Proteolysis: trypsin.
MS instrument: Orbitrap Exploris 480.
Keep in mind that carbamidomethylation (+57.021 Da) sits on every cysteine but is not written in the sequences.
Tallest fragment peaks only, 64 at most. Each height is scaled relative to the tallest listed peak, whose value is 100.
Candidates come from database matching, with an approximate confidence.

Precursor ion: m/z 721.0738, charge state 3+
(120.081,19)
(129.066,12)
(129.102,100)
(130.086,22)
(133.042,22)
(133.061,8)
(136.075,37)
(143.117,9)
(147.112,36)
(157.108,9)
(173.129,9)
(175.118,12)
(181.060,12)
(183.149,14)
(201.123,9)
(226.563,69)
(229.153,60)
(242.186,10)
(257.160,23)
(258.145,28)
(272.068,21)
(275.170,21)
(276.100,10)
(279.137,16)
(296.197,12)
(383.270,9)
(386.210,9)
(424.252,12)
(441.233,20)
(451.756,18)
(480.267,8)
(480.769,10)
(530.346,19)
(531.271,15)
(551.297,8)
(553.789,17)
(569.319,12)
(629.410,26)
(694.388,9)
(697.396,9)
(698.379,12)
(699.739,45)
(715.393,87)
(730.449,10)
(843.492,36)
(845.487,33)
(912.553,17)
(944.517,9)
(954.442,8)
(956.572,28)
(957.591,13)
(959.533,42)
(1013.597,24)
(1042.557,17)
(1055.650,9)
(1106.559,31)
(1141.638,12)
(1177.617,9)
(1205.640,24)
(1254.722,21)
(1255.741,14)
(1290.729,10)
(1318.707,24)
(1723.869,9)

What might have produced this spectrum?
1. RLIFVTDGGM[Oxidation]VIKPTLEQK [0.99]

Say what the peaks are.
- y(1), 147.11
- y(2), 275.17
- y(6), 715.39
- y(7), 843.49
- y(8), 956.57
- y(9), 1055.65
- b(3), 383.27
- b(4), 530.35
- b(5), 629.41
- b(6), 730.45
- b(7), 845.49
- b(8)++, 451.76
- b(9), 959.53
- b(9)++, 480.27
- b(10), 1106.56
- b(10)++, 553.79
- b(11), 1205.64
- b(12), 1318.71
- y(1)-H2O, 129.10
- y(1)-NH3, 130.09
- y(2)-NH3, 258.15
- y(3)-H2O, 386.21
- y(6)-H2O, 697.40
- y(6)-NH3, 698.38
- b(4)-NH3++, 257.16
- b(10)-CH4SO, 1042.56
- b(11)-CH4SO, 1141.64
- b(12)-CH4SO, 1254.72
- prec-CH4SO+++, 699.74
- internal VT-CO, 173.13
- internal VT, 201.12
- internal IK, 242.19
- internal PTLE, 441.23
- immonium F, 120.08

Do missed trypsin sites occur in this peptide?
The peptide has 1, after R1.